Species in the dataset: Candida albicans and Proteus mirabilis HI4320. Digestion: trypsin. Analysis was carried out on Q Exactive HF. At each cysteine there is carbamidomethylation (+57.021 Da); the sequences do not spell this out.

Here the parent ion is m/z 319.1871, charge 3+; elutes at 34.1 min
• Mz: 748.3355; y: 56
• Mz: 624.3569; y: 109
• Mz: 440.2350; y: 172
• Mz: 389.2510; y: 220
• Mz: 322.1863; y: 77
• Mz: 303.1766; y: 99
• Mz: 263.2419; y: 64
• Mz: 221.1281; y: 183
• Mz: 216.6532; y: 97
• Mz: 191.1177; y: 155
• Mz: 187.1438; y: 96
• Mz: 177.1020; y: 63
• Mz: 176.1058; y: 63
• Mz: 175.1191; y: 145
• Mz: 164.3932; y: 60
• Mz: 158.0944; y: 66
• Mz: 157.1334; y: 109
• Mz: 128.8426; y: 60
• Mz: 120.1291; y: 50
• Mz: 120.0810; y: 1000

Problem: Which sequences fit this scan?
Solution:
  AFLALHQR [0.99]

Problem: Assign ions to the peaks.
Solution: 120.0810 (imm F), 158.0944 (y1-NH3), 175.1191 (y1), 191.1177 (a2), 303.1766 (y2), 322.1863 (internal-ALH), 440.2350 (y3), 624.3569 (y5)

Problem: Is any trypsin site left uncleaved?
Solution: Zero.

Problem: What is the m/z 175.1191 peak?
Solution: mz=175.1191; ion=y1; description=the last residue (R), charge 1+